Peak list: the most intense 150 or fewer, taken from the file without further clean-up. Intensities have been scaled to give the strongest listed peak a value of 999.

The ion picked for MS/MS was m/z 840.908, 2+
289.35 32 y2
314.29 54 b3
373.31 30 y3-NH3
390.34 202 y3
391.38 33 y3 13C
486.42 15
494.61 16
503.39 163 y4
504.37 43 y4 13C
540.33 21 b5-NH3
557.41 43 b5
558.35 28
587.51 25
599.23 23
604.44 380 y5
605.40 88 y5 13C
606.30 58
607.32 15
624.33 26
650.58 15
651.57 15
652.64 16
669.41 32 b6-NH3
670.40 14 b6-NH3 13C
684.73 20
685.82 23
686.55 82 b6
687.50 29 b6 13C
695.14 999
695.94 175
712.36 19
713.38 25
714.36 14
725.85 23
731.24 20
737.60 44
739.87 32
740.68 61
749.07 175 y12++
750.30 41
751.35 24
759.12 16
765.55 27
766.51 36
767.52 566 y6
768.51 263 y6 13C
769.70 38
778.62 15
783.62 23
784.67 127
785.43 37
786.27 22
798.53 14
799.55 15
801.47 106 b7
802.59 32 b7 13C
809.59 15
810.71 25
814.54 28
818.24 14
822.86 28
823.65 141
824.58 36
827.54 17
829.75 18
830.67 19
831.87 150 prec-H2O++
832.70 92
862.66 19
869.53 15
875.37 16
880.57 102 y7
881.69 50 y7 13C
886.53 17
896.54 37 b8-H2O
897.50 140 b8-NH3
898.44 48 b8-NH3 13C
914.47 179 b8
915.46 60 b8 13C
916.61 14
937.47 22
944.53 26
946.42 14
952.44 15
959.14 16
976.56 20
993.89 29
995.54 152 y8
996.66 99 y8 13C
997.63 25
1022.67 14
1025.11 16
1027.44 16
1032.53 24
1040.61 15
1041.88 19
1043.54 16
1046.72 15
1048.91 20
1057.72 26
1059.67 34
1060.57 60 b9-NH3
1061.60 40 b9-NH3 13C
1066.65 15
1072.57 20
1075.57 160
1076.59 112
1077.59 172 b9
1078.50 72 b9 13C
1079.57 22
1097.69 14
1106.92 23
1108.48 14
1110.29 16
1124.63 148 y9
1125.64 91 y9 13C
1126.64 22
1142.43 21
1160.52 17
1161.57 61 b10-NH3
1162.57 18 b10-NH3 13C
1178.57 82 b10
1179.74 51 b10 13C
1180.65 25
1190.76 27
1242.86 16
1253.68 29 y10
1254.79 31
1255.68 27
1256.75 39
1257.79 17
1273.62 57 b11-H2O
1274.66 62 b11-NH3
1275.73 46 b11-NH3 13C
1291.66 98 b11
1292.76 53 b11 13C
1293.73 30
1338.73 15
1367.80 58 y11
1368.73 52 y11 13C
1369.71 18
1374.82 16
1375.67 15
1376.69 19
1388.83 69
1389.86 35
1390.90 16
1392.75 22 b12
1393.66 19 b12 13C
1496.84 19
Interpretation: AIENEEDIYTLTNR
Posterior probability: 99%
Lower-ranked matches: none close
Mods: none; Chemical formula: C71H113N19O28; Calculated monoisotopic mass: 1679.8002 Da; Bond coverage: 11 of 13; Neutral mass: 1679.801 Da

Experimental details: The study covers Bathymodiolus thermophilus and Bathymodiolus azoricus. The sample: material: gill tissue. Peptides were generated by digestion with trypsin. The fragment scans are low resolution (about ±0.5 m/z).